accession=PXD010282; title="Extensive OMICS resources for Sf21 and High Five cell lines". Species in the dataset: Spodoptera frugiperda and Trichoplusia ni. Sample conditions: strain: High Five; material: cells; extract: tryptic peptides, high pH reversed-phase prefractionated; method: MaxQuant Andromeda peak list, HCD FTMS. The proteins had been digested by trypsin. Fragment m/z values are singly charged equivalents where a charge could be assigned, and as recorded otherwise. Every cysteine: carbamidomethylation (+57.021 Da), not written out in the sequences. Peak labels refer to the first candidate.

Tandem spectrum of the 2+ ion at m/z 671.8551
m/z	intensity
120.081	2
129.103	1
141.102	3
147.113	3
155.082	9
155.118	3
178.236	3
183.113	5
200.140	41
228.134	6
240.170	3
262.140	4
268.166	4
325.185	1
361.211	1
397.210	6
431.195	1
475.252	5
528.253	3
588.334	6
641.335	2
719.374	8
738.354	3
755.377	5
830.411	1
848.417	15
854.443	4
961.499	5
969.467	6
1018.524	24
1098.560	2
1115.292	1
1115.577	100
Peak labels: 147.113 y1, 262.140 y2, 361.211 y3, 475.252 y4, 588.334 y5, 719.374 y6, 848.417 y7, 961.499 y8, 1018.524 y9, 1115.577 y10, 228.134 b2, 325.185 b3, 755.377 b7, 129.103 y1-H2O, 830.411 y7-H2O, 1098.560 y10-NH3, 738.354 b7-NH3, 200.140 a2, 155.082 PG internal, 268.166 IPG internal, 397.210 PGIE internal, 431.195 GIEM internal, 641.335 PGIEML internal
Interpretation: NIPGIEMLNVDK - very strong
Modified residues: none; Neutral mass: 1341.696 Da; Order taken from the database: N1-I2